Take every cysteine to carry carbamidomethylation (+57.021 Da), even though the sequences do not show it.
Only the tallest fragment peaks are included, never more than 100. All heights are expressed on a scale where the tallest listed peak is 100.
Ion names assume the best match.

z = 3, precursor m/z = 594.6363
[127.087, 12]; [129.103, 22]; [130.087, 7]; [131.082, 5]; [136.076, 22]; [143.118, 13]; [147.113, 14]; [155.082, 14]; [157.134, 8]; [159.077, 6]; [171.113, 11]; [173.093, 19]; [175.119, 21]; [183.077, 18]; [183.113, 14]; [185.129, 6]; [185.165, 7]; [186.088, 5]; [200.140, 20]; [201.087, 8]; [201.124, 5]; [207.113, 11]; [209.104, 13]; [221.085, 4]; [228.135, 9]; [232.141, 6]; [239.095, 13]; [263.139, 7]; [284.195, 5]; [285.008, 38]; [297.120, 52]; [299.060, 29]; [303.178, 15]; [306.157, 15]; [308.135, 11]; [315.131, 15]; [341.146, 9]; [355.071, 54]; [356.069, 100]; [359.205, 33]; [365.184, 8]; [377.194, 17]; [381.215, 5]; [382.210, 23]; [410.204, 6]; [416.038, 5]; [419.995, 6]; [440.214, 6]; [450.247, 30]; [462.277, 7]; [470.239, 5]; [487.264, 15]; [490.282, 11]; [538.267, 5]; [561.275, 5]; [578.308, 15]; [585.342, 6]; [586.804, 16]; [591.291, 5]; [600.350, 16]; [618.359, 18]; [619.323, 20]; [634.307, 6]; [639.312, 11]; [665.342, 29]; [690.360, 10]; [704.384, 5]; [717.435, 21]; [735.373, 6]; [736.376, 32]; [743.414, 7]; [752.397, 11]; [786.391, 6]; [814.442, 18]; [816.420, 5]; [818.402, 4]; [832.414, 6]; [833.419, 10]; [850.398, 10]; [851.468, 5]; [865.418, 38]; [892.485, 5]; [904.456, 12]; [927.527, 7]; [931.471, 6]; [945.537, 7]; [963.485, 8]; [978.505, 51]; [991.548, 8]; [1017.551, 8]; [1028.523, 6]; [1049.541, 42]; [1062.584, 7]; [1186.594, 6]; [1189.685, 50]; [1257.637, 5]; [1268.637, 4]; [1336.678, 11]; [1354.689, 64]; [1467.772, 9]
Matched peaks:
  173.093 a2+
  175.119 y1+
  183.077 b2-H2O+
  201.087 b2+
  232.141 y2+
  297.120 b3-H2O+
  303.178 y3+
  306.157 int. PAH
  315.131 b3+
  377.194 int. PAHA
  410.204 b4-H2O+
  450.247 y4+
  490.282 int. PAHAL
  561.275 y5-NH3+
  578.308 y5+
  619.323 int. PAHALE
  665.342 y6+
  736.376 y7+
  786.391 b8-H2O+
  865.418 y8+
  978.505 y9+
  1028.523 b10-H2O+
  1049.541 y10+
  1186.594 y11+
  1257.637 y12+
  1336.678 y13-H2O+
  1354.689 y13+
  1467.772 y14+
Peptide call: EANIPAHALEASQFAGR [99%]
PTMs: none
Theoretical neutral mass: 1780.8856 Da
Explained intensity: 38%
Protein match: Phosphoribosylglycinamide formyltransferase (purN, A0A330GHV6)
Position in protein: 49-65
Organism: Enterobacter cloacae
Order not shown by the fragments: E1-A2

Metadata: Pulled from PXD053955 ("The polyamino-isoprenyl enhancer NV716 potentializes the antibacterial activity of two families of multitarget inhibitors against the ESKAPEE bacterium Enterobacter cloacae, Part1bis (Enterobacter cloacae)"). Sample source (organism): Enterobacter cloacae. Experimental condition: strain: ATCC 23355; material: cell lysate; extract: streptavidin enrichment of click-labelled proteins. Peptides were generated by digestion with trypsin. For these measurements the instrument was Q Exactive Plus. Fragments with a clear isotope pattern were recalculated as singly charged ions.